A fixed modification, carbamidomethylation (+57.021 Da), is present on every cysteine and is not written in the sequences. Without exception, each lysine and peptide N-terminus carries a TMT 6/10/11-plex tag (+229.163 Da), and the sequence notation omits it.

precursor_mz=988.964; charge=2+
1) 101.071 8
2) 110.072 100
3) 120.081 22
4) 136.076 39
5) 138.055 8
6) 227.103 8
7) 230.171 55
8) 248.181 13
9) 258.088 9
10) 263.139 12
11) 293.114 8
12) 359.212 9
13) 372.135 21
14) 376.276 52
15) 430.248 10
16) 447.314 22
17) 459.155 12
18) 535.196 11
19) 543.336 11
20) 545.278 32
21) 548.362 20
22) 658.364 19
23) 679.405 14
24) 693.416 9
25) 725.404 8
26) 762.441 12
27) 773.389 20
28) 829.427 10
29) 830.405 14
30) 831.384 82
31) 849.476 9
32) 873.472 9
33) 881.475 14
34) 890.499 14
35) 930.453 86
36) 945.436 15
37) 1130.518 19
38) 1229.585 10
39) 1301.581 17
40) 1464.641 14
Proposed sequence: GEWNDVPCNYHLPF
Estimated confidence: 65%
Other possibilities: another sequence or form, probability 35%
Observed mass: 1975.913 Da
Marked peaks:
* 263.139 = y2 +PF
* 831.384 = b5
* 930.453 = b6 +V
* 1301.581 = b9 +PCN
* 1464.641 = b10 +Y
* 258.088 = internal PC
* 372.135 = internal PCN
* 535.196 = internal PCNY
* 110.072 = imm(H)
* 120.081 = imm(F)
* 136.076 = imm(Y)
* 230.171 = cleaved tag

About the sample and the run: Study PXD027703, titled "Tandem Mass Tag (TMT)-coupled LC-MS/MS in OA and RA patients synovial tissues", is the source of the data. The analysed material came from Homo sapiens. The sample: run type: fraction series; material: synovial tissue; mixed groups: rheumatoid arthritis pools and osteoarthritis pools; extract: high pH reversed-phase peptide fraction. Cleavage enzyme: trypsin. Mass spectrometer Q Exactive, fragmentation HCD.